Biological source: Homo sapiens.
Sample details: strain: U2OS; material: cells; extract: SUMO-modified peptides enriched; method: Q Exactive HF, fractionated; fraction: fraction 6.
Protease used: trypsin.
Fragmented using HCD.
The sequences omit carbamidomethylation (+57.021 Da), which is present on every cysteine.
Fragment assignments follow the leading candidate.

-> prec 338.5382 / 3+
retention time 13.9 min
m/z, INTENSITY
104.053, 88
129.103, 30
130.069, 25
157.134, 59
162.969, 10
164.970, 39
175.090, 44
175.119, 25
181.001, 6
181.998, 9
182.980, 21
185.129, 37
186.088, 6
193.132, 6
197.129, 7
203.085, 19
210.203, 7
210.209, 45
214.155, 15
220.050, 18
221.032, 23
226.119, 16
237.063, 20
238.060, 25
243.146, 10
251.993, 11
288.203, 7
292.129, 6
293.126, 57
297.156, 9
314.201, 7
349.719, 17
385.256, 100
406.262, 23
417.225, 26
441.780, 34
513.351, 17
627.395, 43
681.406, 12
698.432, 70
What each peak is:
- y(1), 175.119
- y(2), 288.203
- y(3), 385.256
- y(3)(2+), 193.132
- y(4), 513.351
- y(5), 627.395
- y(5)(2+), 314.201
- y(6), 698.432
- y(6)(2+), 349.719
- y(7)(2+), 406.262
- y(8)(2+), 441.780
- b(2), 203.085
- y(6)-NH3, 681.406
- a(2), 175.090
- AL-CO internal, 157.134
- AL internal, 185.129
- AN internal, 186.088
- NK internal, 243.146
- imm. M, 104.053
Candidate: MALANKPLR
ID confidence: 0.99
Modified residues: none; Elemental formula: C44H80N14O11S; Mass error: +7.5 ppm; Share of listed intensity explained: 59%; Precursor neutral mass: 1012.593 Da; Residues the ladder does not order: none